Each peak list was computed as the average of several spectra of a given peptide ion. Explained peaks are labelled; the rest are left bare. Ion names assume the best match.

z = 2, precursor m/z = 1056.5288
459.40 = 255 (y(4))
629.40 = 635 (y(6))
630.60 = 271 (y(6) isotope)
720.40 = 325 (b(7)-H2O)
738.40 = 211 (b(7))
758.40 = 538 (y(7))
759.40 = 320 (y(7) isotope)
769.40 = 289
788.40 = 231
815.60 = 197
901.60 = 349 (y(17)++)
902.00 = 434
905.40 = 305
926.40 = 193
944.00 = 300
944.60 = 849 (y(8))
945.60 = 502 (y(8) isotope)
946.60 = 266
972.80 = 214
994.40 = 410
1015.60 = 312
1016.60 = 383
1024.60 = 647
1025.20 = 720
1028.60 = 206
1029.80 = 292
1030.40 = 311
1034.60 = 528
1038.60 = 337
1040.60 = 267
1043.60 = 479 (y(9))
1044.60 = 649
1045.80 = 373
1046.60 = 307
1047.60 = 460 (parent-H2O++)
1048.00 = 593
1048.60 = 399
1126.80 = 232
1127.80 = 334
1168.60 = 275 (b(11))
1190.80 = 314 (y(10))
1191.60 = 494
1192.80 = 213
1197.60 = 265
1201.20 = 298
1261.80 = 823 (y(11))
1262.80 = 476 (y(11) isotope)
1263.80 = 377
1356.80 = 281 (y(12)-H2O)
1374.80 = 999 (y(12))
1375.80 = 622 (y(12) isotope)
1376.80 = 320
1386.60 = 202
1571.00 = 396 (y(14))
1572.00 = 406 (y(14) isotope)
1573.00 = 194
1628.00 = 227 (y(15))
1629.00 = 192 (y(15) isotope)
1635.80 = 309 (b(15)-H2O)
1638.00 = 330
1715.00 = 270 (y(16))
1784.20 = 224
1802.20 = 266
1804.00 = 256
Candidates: {"YM[Oxidation]SSGPVLAM[Oxidation]VWEGLNVVK": "99%"}
PTMs: oxidation on M2 and oxidation on M10; Explained intensity: 45%; Residues whose order the peaks leave open: Y1-M2, P6-V7, G14-L15, N16-K19

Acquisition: Species: Danio rerio. Dissociation method: CID. Expect fragment mass errors of up to 0.5 m/z.